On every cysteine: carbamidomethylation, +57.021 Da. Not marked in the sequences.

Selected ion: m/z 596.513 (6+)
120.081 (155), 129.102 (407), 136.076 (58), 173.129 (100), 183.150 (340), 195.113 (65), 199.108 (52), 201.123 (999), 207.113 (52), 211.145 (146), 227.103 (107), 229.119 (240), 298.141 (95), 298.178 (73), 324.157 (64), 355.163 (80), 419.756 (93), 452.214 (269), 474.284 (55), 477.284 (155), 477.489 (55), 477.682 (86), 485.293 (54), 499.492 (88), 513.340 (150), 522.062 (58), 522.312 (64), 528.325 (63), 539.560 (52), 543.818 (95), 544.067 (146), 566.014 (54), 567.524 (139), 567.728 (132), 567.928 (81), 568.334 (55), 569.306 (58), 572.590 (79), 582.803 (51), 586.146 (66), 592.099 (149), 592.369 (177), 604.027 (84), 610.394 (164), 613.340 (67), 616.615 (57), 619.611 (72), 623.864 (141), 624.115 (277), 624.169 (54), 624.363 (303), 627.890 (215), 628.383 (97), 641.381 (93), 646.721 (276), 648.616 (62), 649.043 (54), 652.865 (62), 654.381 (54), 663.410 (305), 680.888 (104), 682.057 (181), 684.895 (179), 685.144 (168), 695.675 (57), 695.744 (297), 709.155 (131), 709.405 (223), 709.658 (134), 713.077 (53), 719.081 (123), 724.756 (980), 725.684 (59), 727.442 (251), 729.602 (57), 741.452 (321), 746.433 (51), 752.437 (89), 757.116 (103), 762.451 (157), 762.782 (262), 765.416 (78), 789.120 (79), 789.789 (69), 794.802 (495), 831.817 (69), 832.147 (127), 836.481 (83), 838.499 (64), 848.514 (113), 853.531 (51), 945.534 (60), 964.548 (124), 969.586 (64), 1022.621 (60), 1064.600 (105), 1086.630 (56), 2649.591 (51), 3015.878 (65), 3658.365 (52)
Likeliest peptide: DISLKIAPPEQPLSFGGKNKQAAGSKKVAGRPRK [high]
Matched intensity: 54% | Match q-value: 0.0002 | Taxon: Trichoplusia ni | Neutral mass: 3573.034 Da
Ions assigned: a2 (201.123) | y21^3 (724.756) | y23^3 (794.802) | y1-18 (129.102) | int PL-28 (183.150) | b7 (741.452) | y13^2 (663.410) | y20^3 (695.744) | y19^3 (646.721) | int PPEQ (452.214) | y22^3 isotope (762.782) | y14^2 (727.442) | b2 (229.119) | y12^2 (627.890) | y11^2 (592.369) | y22^3 (762.451) | Imm-F (120.081) | int PL (211.145) | y16^2 (848.514) | int PE (227.103) | b10 (1064.600) | b3-18 (298.141) | b8^2 (419.756) | int PEQ (355.163) | int PLS (298.178) | int PP (195.113) | int PPE (324.157) | b8 (838.499) | y19^2 (969.586) | y21^2 (1086.630) | y14^3 (485.293) | y16^3 (566.014) | int PE-28 (199.108)

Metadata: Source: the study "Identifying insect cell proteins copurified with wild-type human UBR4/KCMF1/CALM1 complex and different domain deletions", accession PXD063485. The sample was sourced from Trichoplusia ni. Experimental condition: strain: High Five cells; material: purified recombinant human UBR4/KCMF1/CALM1 complex with copurified insect proteins; extract: HisTrap affinity and size-exclusion purification. Proteins were subjected to digestion with Asp-N. Tandem mass spectra were obtained on Orbitrap Exploris 480 by means of HCD fragmentation.